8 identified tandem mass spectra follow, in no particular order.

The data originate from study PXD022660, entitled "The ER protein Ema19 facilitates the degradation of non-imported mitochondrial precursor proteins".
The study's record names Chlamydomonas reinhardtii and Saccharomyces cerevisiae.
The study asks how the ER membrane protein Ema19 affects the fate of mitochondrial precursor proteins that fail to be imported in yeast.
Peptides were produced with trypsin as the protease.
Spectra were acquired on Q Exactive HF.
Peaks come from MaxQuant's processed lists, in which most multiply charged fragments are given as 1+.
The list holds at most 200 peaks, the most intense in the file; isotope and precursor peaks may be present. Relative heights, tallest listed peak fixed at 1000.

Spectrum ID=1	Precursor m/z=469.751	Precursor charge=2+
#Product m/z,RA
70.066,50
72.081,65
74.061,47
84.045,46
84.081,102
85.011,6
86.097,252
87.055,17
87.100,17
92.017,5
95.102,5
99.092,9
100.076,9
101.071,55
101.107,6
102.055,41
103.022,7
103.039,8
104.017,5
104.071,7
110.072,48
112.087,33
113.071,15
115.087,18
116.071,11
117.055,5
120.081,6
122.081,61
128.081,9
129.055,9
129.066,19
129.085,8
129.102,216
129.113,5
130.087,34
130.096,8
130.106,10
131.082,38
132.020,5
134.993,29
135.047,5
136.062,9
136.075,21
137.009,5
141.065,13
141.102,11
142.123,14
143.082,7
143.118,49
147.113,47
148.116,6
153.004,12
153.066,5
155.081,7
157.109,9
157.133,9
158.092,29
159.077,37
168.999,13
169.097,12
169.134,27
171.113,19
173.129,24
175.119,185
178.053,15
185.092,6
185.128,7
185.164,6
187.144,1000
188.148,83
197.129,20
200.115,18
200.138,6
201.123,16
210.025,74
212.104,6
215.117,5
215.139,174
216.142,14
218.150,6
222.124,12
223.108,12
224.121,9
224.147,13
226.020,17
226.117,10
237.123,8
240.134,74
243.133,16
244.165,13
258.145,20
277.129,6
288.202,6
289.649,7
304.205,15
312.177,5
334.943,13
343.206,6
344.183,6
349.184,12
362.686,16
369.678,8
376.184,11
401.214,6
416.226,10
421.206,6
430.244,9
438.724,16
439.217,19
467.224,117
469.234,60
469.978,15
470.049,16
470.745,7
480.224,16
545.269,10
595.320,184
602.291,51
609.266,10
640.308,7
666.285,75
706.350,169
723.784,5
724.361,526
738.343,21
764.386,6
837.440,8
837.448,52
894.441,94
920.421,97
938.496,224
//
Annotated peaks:
175.119,y(1) +R
467.224,y(3) +YE
595.320,y(4) +K
724.361,y(5) +E
362.686,y(5) 2+
837.448,y(6) +I
215.139,b(2) +TI
344.183,b(3) +E
764.386,b(6) +KYE
157.109,y(1)-H2O
158.092,y(1)-NH3
289.649,y(4)-NH3 2+
706.350,y(5)-H2O
197.129,b(2)-H2O
74.061,a(1)
187.144,a(2)
938.496,p
240.134,internal-EK-H2O
243.133,internal-IE
258.145,internal-EK
421.206,internal-EKY
84.045,immonium E-H2O
84.081,immonium K-NH3
86.097,immonium L/I
101.107,immonium K
102.055,immonium E
112.087,immonium R-NH3
129.113,immonium R
136.075,immonium Y
87.100,immonium L/I isotope
188.148,a(2) isotope
216.142,b(2) isotope
Plausible peptides:
1) TIEKYER [99%]
Observed mass: 937.487 Da

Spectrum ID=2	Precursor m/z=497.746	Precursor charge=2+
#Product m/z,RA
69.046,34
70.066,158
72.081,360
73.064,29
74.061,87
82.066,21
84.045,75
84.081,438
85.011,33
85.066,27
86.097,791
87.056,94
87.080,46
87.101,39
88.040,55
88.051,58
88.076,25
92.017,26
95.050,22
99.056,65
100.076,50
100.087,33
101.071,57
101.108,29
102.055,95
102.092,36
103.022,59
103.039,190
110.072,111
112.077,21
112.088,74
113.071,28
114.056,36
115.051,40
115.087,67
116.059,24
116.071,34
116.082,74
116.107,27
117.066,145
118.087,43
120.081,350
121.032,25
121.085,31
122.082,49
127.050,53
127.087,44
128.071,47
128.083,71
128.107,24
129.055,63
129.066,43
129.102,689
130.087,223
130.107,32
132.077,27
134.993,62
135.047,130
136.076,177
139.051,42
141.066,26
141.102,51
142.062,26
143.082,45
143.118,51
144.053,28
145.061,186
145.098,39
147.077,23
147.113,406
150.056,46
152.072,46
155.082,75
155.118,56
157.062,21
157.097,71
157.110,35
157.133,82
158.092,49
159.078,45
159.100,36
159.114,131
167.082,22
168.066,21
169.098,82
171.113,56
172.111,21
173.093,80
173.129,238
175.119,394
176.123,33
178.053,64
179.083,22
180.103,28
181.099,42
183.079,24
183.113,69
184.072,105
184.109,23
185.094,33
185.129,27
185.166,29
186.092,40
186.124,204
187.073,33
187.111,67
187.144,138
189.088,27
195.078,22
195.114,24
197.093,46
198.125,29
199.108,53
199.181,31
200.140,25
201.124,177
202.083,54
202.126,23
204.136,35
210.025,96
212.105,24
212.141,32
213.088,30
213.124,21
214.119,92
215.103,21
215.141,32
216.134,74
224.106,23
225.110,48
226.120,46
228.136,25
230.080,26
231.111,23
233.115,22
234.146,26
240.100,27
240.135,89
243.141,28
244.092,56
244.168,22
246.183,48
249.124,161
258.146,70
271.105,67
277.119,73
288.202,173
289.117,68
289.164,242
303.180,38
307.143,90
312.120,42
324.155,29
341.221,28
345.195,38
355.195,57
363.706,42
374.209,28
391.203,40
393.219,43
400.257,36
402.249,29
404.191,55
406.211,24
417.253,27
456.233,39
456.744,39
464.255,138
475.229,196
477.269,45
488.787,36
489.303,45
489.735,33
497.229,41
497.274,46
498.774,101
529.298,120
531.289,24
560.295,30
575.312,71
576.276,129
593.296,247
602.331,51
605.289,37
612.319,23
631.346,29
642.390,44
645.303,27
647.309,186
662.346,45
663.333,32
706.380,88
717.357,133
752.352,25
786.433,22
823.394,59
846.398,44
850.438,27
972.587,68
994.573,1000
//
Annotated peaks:
147.113,y(1) +K
246.183,y(2) +V
393.219,y(3) +M(+15.99)
464.255,y(4) +A
593.296,y(5) +E
706.380,y(6) +I
850.438,y(8) +GS
145.061,b(2) +GS
202.083,b(3) +G
289.117,b(4) +S
129.102,y(1)-H2O
130.087,y(1)-NH3
400.257,y(4)-CH4SO
529.298,y(5)-CH4SO
576.276,y(5)-NH3
786.433,y(8)-CH4SO
127.050,b(2)-H2O
184.072,b(3)-H2O
271.105,b(4)-H2O
117.066,a(2)
240.135,internal-GSI-H2O
258.146,internal-GSI
72.081,immonium V
84.045,immonium E-H2O
84.081,immonium K-NH3
86.097,immonium L/I
101.108,immonium K
102.055,immonium E
87.101,immonium L/I isotope
130.107,y(1)-H2O isotope
Plausible peptides:
1) GSGSIEAM(+15.99)VK [99%]
Protein: Uncharacterized protein RSN1 (RSN1, Q03516); Observed mass: 993.477 Da

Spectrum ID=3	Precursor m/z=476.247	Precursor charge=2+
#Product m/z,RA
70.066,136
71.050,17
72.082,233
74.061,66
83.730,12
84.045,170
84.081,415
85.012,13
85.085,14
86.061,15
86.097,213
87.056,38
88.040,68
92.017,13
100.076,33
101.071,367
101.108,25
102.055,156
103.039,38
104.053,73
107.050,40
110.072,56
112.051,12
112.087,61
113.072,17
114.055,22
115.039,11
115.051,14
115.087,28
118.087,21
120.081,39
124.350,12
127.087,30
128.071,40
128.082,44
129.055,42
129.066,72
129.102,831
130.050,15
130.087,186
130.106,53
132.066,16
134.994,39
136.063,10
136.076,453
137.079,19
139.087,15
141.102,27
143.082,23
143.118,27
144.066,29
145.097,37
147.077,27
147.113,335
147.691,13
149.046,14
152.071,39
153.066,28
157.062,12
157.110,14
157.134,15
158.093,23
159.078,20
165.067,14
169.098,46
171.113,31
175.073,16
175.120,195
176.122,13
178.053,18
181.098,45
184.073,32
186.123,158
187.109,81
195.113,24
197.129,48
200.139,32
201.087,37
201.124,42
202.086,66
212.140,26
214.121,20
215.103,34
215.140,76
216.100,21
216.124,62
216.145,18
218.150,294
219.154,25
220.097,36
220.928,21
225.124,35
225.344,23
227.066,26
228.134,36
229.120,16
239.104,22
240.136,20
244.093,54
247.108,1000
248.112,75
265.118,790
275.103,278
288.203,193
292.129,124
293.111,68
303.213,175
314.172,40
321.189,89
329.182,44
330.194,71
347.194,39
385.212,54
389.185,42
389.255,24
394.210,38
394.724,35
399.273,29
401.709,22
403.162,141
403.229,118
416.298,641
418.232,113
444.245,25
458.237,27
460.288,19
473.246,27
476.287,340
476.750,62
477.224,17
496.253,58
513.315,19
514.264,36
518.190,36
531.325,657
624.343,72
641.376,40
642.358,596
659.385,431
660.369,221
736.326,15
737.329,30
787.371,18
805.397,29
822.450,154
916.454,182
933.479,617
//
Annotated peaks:
147.113,y(1) +K
303.213,y(2) +R
416.298,y(3) +L
531.325,y(4) +D
659.385,y(5) +Q
330.194,y(5) 2+
822.450,y(6) +Y
293.111,b(2) +EY
805.397,b(6)
129.102,y(1)-H2O
130.087,y(1)-NH3
399.273,y(3)-NH3
513.315,y(4)-H2O
641.376,y(5)-H2O
642.358,y(5)-NH3
321.189,y(5)-H2O 2+
275.103,b(2)-H2O
403.162,b(3)-H2O
518.190,b(4)-H2O
787.371,b(6)-H2O
102.055,a(1)
265.118,a(2)
201.124,internal-DL-CO
229.120,internal-DL
244.093,internal-QD
292.129,internal-YQ
84.045,immonium E-H2O
84.081,immonium K-NH3
86.097,immonium L/I
88.040,immonium D
101.071,immonium Q
101.108,immonium K
112.087,immonium R-NH3
136.076,immonium Y
85.085,immonium K-NH3 isotope
130.106,y(1)-H2O isotope
137.079,immonium Y isotope
Plausible peptides:
1) EYQDLRK [99%]
Protein: Eukaryotic translation initiation factor 3 subunit J (HCR1, Q05775); Observed mass: 950.479 Da

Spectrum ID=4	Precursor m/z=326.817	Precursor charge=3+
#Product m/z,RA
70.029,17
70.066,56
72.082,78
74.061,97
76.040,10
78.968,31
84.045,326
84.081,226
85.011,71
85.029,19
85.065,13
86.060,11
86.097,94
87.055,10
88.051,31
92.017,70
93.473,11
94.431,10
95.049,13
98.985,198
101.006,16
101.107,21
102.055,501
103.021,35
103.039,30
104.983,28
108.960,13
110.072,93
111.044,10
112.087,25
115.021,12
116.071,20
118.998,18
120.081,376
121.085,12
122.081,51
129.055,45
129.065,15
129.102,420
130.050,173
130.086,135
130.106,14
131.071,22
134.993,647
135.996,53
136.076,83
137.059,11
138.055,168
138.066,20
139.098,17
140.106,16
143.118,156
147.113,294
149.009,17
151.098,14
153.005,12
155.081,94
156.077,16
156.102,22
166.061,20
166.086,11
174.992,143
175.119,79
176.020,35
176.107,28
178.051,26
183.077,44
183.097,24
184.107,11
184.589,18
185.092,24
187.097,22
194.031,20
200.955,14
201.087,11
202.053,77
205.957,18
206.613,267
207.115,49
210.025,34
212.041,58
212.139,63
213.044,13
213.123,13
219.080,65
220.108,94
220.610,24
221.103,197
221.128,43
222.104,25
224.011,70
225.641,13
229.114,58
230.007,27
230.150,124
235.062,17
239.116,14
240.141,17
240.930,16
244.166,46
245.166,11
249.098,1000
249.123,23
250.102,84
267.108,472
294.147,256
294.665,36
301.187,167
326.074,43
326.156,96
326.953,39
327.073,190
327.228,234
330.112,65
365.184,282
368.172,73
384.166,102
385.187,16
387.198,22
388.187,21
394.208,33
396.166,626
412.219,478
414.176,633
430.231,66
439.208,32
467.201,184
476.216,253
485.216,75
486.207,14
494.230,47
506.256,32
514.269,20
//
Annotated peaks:
147.113,y(1) +K
74.061,y(1) 2+
294.147,y(2) +M(+15.99)
365.184,y(3) +A
183.097,y(3) 2+
494.230,y(4) +E
267.108,b(2) +EH
414.176,b(3) +F
485.216,b(4) +A
129.102,y(1)-H2O
130.086,y(1)-NH3
230.150,y(2)-CH4SO
301.187,y(3)-CH4SO
151.098,y(3)-CH4SO 2+
430.231,y(4)-CH4SO
476.216,y(4)-H2O
249.098,b(2)-H2O
396.166,b(3)-H2O
467.201,b(4)-H2O
102.055,a(1)
239.116,a(2)
183.077,internal-AE-H2O
201.087,internal-AE
219.080,internal-AM(+15.99)
84.045,immonium E-H2O
84.081,immonium K-NH3
101.107,immonium K
110.072,immonium H
120.081,immonium F
121.085,immonium F isotope
130.106,y(1)-H2O isotope
250.102,b(2)-H2O isotope
Plausible peptides:
1) EHFAEAM(+15.99)K [99%]
Protein: Cell division control protein 48 (CDC48, P25694); Observed mass: 977.429 Da

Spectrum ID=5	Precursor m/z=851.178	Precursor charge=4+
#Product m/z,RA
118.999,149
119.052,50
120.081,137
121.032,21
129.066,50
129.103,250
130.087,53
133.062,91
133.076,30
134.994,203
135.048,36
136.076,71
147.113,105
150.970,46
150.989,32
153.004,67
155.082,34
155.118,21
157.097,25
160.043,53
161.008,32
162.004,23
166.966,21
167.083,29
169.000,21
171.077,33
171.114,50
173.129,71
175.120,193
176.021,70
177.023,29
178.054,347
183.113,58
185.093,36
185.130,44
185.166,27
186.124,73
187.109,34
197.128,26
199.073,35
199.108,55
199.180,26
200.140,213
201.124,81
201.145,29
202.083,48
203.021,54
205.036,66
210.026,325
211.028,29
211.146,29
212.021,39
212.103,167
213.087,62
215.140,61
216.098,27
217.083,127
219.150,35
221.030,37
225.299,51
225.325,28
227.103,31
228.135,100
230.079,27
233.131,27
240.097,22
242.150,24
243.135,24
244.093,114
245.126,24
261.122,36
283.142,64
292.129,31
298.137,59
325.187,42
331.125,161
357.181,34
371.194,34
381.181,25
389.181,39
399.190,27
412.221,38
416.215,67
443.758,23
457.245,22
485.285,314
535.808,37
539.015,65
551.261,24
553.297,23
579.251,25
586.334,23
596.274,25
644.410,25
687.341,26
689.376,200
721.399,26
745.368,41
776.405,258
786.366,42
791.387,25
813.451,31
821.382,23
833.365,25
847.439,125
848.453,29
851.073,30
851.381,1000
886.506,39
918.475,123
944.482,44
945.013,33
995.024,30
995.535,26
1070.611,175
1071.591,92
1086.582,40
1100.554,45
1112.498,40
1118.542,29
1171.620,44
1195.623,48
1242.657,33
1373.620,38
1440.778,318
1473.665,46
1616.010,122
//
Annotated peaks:
147.113,y(1) +K
886.506,y(7)
443.758,y(7) 2+
325.187,y(8) 3+ +S
1070.611,y(9) +P
535.808,y(9) 2+
586.334,y(10) 2+ +T
1440.778,y(13) +PTA
813.451,y(15) 2+ +GK
995.024,y(18) 2+ +TFD
1195.623,y(22) 2+
217.083,b(2) +TD
331.125,b(3) +N
129.103,y(1)-H2O
130.087,y(1)-NH3
199.073,b(2)-H2O
120.081,immonium F
Plausible peptides:
1) TDNIEDPNLSSNITFDGKPTATPSPFRPLEK [90%]
Protein: Nucleoporin NUP53 (NUP53, Q03790); Observed mass: 3400.683 Da

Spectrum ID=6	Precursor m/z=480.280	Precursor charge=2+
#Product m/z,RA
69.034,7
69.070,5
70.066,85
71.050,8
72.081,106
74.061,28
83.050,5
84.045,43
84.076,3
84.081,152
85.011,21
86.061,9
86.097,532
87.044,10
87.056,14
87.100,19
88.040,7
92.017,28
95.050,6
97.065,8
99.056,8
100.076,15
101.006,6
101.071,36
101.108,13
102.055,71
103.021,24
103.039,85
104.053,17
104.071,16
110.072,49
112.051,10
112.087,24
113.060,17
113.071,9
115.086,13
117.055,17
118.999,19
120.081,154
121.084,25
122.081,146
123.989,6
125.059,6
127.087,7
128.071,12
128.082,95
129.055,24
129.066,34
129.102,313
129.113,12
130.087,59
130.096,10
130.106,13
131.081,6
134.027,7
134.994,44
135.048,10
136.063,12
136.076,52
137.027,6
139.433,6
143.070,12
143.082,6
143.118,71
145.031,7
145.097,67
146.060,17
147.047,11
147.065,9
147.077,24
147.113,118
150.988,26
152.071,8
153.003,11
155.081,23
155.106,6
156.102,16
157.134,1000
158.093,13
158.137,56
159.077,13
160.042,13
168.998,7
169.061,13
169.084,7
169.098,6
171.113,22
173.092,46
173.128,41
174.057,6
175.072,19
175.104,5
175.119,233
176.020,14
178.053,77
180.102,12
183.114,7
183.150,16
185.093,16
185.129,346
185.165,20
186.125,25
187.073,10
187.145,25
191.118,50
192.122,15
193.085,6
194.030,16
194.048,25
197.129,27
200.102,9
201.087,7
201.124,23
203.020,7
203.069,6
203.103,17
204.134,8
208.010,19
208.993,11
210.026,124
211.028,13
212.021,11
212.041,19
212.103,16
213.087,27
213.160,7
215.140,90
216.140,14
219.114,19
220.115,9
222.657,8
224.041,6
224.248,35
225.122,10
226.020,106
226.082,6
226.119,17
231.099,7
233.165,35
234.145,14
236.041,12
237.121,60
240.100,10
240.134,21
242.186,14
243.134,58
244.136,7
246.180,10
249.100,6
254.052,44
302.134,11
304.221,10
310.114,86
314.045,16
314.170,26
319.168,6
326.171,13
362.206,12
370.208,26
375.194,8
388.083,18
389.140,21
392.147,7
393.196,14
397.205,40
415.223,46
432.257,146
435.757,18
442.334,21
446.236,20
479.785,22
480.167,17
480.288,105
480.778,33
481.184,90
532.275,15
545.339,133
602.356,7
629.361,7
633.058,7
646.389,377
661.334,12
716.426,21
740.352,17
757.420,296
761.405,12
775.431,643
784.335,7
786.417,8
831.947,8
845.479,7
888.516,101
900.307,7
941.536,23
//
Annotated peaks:
175.119,y(1) +R
432.257,y(3) +KE
545.339,y(4) +L
646.389,y(5) +T
775.431,y(6) +E
888.516,y(7) +I
185.129,b(2) +AI
314.170,b(3) +E
415.223,b(4) +T
158.093,y(1)-NH3
629.361,y(5)-NH3
757.420,y(6)-H2O
435.757,y(7)-H2O 2+
397.205,b(4)-H2O
157.134,a(2)
187.145,internal-TL-CO
197.129,internal-TL-H2O
203.103,internal-ET-CO
213.087,internal-ET-H2O
215.140,internal-TL
225.122,internal-IE-H2O
231.099,internal-ET
242.186,internal-LK
243.134,internal-IE
74.061,immonium T
84.045,immonium E-H2O
84.081,immonium K-NH3
86.097,immonium L/I
101.108,immonium K
102.055,immonium E
112.087,immonium R-NH3
129.113,immonium R
87.100,immonium L/I isotope
158.137,a(2) isotope
244.136,internal-IE isotope
Plausible peptides:
1) AIETLKER [99%]
Protein: Eukaryotic translation initiation factor 2A (YGR054W, P53235); Observed mass: 958.545 Da

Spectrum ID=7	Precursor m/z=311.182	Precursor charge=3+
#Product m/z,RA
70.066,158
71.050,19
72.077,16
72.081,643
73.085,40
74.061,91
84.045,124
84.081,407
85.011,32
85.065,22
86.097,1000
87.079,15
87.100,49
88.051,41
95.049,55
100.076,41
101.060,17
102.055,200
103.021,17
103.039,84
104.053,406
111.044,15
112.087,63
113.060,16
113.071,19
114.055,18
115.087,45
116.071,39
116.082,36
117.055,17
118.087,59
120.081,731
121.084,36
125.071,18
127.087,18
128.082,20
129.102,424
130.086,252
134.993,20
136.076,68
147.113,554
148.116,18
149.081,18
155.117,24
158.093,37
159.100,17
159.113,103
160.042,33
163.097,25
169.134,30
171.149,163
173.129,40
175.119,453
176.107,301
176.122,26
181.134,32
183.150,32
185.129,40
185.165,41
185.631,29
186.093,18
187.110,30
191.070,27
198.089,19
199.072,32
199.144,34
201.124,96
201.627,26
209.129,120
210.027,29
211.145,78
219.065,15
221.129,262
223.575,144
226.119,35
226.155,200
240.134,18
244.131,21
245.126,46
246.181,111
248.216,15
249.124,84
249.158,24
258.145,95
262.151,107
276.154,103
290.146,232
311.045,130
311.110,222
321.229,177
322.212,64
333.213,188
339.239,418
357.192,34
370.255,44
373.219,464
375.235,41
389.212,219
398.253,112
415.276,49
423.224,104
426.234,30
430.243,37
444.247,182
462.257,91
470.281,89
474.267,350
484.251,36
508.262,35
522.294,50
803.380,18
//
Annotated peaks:
147.113,y(1) +K
74.061,y(1) 2+
246.181,y(2) +V
333.213,y(3) +S
462.257,y(4) +E
226.155,b(2) +KP
339.239,b(3) +L
470.281,b(4) +M
129.102,y(1)-H2O
130.086,y(1)-NH3
444.247,y(4)-H2O
209.129,b(2)-NH3
321.229,b(3)-H2O
322.212,b(3)-NH3
70.066,immonium P
72.081,immonium V
84.045,immonium E-H2O
84.081,immonium K-NH3
86.097,immonium L/I
102.055,immonium E
104.053,immonium M
73.085,immonium V isotope
87.100,immonium L/I isotope
148.116,y(1) isotope
Plausible peptides:
1) KPLMESVK [99%]
Protein: ATP-dependent 6-phosphofructokinase subunit beta (PFK2, P16862); Observed mass: 930.524 Da

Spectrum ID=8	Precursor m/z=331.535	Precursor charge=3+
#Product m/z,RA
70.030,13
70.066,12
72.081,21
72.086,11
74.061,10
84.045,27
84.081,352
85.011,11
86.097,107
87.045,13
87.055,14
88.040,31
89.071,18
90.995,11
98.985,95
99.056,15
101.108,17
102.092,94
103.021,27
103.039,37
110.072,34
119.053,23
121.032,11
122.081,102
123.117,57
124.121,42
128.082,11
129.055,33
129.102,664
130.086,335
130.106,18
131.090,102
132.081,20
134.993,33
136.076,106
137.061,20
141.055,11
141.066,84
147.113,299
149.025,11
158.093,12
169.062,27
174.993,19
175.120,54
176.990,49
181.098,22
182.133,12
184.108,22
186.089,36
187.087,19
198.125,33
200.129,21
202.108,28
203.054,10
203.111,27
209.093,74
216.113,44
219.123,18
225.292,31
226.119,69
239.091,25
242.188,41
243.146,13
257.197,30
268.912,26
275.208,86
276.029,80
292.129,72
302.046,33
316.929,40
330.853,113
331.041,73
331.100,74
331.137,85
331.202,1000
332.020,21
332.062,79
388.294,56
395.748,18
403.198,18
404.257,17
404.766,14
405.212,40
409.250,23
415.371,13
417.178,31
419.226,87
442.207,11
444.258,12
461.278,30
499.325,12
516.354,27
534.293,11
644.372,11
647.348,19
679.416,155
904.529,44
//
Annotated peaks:
147.113,y(1) +K
74.061,y(1) 2+
275.208,y(2) +K
388.294,y(3) +I
516.354,y(4) +Q
679.416,y(5) +Y
404.257,y(6) 2+ +K
461.278,y(7) 2+ +N
186.089,b(2) +AN
129.102,y(1)-H2O
130.086,y(1)-NH3
257.197,y(2)-H2O
499.325,y(4)-NH3
395.748,y(6)-NH3 2+
904.529,y(7)-NH3
169.062,b(2)-NH3
158.093,a(2)
405.212,internal-YQI
84.045,immonium Q-NH3
84.081,immonium K-NH3
86.097,immonium L/I
87.055,immonium N
101.108,immonium K
136.076,immonium Y
130.106,y(1)-H2O isotope
Plausible peptides:
1) ANKYQIKK [99%]
Protein: Large ribosomal subunit protein uL23 (RPL25, P04456); Observed mass: 991.583 Da